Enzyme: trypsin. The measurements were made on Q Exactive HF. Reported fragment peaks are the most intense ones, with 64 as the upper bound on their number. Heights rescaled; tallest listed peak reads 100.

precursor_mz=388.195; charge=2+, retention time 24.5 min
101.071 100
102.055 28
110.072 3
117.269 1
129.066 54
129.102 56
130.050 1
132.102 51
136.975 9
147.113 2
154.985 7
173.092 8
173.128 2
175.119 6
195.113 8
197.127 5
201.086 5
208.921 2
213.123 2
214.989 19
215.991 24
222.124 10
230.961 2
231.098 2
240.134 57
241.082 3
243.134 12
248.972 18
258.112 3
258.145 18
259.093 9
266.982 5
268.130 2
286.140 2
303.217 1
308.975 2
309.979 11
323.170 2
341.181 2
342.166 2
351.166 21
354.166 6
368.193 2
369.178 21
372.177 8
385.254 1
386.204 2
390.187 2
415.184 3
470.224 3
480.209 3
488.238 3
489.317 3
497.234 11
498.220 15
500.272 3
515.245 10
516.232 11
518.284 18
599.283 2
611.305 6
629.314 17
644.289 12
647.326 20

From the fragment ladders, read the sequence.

Taking the precursor at m/z 388.195 with its charge of 2+, we get a neutral mass of 774.375 Da.

Reading the y ions from the C-terminus, with water plus a proton (19.018) as the start:
y1 132.102: +113.084 = L/I
y3 390.187: +258.085 = a mass that would fit E + E
y4 518.284: +128.097 = K
y5 647.326: +129.042 = E
The gap from the last y ion to the whole peptide (MH+) is 128.06, which corresponds to a gap that fits Q, or A + G (order open)

Reading the b ions from the N-terminus, with a proton (1.007) as the start:
b(n) 129.066: +128.059 = a gap that fits Q, or A + G (order open)
b(n) 258.112: +129.046 = E
b(n) 386.204: +128.092 = K
b(n) 515.245: +129.041 = E
b(n) 644.289: +129.044 = E
Between the last b ion and the whole peptide (MH+ - H2O): 113.08 = L/I

That gives [gap 128.059]EKEEL; these steps do not settle the rest. Read L as L or I.

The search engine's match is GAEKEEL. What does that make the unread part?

128.059: GA, 128.059 by calculation
Peptide mass: 774.376 Da (calculated).

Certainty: 98%
Fragment ions:
ion	m/z
y(1)+ +L	132.102
y(3)+ +EE	390.187
y(4)+ +K	518.284
y(5)+ +E	647.326
b(2)+ +GA	129.066
b(3)+ +E	258.112
b(4)+ +K	386.204
b(5)+ +E	515.245
b(6)+ +E	644.289
y(2)-H2O+	243.134
y(3)-H2O+	372.177
y(4)-H2O+	500.272
y(5)-H2O+	629.314
b(4)-H2O+	368.193
b(4)-NH3+	369.178
b(5)-H2O+	497.234
b(5)-NH3+	498.220
a(2)+	101.071
int AE-CO	173.092
int AE	201.086
int EE-CO	231.098
int EK-H2O	240.134
int EE-H2O	241.082
int EK	258.145
int EE	259.093
int EKEE	516.232
imm. E	102.055